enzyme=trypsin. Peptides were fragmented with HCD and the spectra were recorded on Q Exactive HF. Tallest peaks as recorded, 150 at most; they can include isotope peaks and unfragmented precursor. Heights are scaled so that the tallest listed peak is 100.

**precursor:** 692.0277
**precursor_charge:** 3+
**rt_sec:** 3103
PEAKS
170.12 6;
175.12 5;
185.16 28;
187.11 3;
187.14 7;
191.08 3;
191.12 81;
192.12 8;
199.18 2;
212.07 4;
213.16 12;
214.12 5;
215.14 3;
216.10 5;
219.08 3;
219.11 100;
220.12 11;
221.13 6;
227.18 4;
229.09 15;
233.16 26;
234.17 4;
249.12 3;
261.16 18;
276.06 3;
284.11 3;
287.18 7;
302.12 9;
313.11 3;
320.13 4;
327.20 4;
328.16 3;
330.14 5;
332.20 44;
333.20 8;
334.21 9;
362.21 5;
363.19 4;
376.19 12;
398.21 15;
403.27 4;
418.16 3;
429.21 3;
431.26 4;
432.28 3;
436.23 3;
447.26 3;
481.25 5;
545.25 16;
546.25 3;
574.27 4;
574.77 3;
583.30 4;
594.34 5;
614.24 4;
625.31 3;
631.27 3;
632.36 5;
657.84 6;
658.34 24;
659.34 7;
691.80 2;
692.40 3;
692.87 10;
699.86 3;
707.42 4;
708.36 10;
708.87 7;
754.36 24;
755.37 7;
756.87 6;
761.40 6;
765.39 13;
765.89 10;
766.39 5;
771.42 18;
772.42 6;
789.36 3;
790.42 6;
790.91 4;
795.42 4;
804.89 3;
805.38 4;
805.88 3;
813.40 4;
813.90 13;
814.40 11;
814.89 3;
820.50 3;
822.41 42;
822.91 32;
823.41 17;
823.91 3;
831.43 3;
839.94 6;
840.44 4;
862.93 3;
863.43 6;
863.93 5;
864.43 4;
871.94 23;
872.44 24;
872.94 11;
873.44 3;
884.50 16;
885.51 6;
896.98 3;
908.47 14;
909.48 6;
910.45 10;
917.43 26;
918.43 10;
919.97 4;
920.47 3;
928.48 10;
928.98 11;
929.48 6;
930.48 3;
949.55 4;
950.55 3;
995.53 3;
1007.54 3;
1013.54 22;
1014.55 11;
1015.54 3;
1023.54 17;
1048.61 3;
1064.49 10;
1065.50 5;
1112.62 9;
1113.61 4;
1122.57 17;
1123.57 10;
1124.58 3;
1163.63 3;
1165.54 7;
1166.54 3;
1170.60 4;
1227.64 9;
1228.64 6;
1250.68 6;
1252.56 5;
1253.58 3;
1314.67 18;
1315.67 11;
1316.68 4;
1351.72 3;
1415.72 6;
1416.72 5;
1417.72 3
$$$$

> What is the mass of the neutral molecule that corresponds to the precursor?
2073.061 Da. Working: subtract the proton mass 1.00728 from the m/z, then multiply by 3.

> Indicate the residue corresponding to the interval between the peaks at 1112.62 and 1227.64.
The spacing of 115.02 matches aspartate (D), whose residue mass is 115.03.

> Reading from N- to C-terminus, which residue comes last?
Lysine, i.e. K.

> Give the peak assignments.
y2 (261.16) | y3 (398.21) | y4 (545.25) | y5 (658.34) | y6 (771.42) | y7 (884.50) | y8 (1013.54) | y9 (1112.62) | y10 (1227.64) | y11 (1314.67) | y11²⁺ (657.84) | y12 (1415.72) | y12²⁺ (708.36) | y13²⁺ (765.39) | y14²⁺ (822.41) | y15²⁺ (871.94) | y16²⁺ (928.48) | b2 (219.11) | b3 (332.20) | b4 (431.26) | y4-CH4SO (481.25) | y5-CH4SO (594.34) | y6-CH4SO (707.42) | y7-CH4SO (820.50) | y8-CH4SO (949.55) | y8-H2O (995.53) | y9-CH4SO (1048.61) | y11-CH4SO (1250.68) | y12-CH4SO (1351.72) | y13-NH3²⁺ (756.87) | y14-H2O²⁺ (813.40) | y14-NH3²⁺ (813.90) | y15-CH4SO²⁺ (839.94) | y15-H2O²⁺ (862.93) | y15-NH3²⁺ (863.43) | y16-NH3²⁺ (919.97) | a2 (191.12) | a4 (403.27) | int. LV-CO (185.16) | int. LL-CO (199.18) | int. LV (213.16) | int. VN (214.12) | int. NT (216.10) | int. LL (227.18) | int. NN (229.09) | int. LVN (327.20) | int. VNN (328.16) | int. NNT (330.14) | int. NTSD (418.16) | int. VNNT (429.21) | a2 M+1 (192.12) | b2 M+1 (220.12) | b3 M+1 (333.20) | y4 M+1 (546.25) | y5 M+1 (659.34) | y12²⁺ M+1 (708.87) | y13²⁺ M+1 (765.89) | y13²⁺ M+2 (766.39) | y6 M+1 (772.42) | y14-NH3²⁺ M+1 (814.40) | y14-NH3²⁺ M+2 (814.89) | y14²⁺ M+1 (822.91) | y14²⁺ M+2 (823.41) | y14²⁺ M+3 (823.91) | y15-CH4SO²⁺ M+1 (840.44) | y15-NH3²⁺ M+1 (863.93) | y15-NH3²⁺ M+2 (864.43) | y15²⁺ M+1 (872.44) | y15²⁺ M+2 (872.94) | y7 M+1 (885.51) | y16-NH3²⁺ M+1 (920.47) | y16²⁺ M+1 (928.98) | y16²⁺ M+2 (929.48) | y8-CH4SO M+1 (950.55) | y8 M+1 (1014.55) | y9 M+1 (1113.61) | y10 M+1 (1228.64) | y11 M+1 (1315.67) | y11 M+2 (1316.68) | y12 M+1 (1416.72) | y12 M+2 (1417.72)

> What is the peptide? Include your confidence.
* AFLVNNTSDVELLLM[+15.9949]HNK [0.99]

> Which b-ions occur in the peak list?
b2, b3 and b4.

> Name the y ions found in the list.
y2, y3, y4, y5, y6, y7, y8, y9, y10, y11, y12, y13, y14, y15 and y16.

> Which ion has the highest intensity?
The ion at m/z 219.11 is b2, corresponding to the first 2 residues (AF), charge 1+.